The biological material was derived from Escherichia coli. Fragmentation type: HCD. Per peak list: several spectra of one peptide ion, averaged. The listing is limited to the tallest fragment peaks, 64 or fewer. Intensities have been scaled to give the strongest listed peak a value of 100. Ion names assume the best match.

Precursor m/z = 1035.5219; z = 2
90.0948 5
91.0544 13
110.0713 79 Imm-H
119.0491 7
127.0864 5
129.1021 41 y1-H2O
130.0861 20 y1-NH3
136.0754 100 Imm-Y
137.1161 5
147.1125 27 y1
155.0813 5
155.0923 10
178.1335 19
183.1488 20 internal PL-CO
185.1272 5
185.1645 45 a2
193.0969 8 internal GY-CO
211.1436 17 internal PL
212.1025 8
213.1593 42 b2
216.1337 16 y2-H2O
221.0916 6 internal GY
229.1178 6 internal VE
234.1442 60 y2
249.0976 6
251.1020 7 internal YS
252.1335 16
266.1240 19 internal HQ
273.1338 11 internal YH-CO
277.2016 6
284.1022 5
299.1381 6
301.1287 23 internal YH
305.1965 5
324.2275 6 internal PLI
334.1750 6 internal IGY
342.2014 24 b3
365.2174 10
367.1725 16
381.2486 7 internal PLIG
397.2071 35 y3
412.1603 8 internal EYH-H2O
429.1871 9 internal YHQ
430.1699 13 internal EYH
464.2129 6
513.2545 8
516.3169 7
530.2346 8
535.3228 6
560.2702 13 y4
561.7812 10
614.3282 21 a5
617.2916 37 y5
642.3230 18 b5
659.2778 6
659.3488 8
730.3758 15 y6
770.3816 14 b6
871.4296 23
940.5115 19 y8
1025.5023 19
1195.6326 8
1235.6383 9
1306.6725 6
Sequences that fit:
* LVEYHQMT[Carbamidomethyl]APLIGYYSK, 0.99
Modified residues: carbamidomethylation on T8
Calculated monoisotopic mass: 2069.0292 Da
Organism: Escherichia coli